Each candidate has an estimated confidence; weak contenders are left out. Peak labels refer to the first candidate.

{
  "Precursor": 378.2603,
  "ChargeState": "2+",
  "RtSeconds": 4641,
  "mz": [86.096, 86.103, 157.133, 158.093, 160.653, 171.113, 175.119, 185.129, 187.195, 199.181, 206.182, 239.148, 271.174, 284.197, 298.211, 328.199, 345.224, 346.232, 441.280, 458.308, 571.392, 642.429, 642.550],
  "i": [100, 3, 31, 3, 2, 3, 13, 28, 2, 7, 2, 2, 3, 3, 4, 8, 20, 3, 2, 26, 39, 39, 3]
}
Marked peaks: 175.119 y1, 345.224 y3, 458.308 y4, 571.392 y5, 642.429 y6, 185.129 b2, 298.211 b3, 158.093 y1-NH3, 271.174 y2-NH3, 328.199 y3-NH3, 441.280 y4-NH3, 157.133 a2, 171.113 int IG, 284.197 int LIG, 86.096 immonium L/I
ID: IALIGLR (probable)
Modifications: none
Monoisotopic mass: 754.5065 Da
Error: -0.6 ppm
Bond coverage: 5 of 6
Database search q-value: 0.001
Neutral mass: 754.506 Da
Residues whose order the peaks leave open: G5-L6

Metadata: Sample source (organism): Cupriavidus metallidurans CH34. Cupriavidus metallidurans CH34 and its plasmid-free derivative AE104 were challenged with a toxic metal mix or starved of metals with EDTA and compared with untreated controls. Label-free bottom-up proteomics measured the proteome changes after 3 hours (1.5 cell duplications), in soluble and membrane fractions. Sample conditions: medium: Tris-buffered mineral salt medium with sodium gluconate. The sample was digested using trypsin. Measured on Orbitrap Exploris 480 (HCD).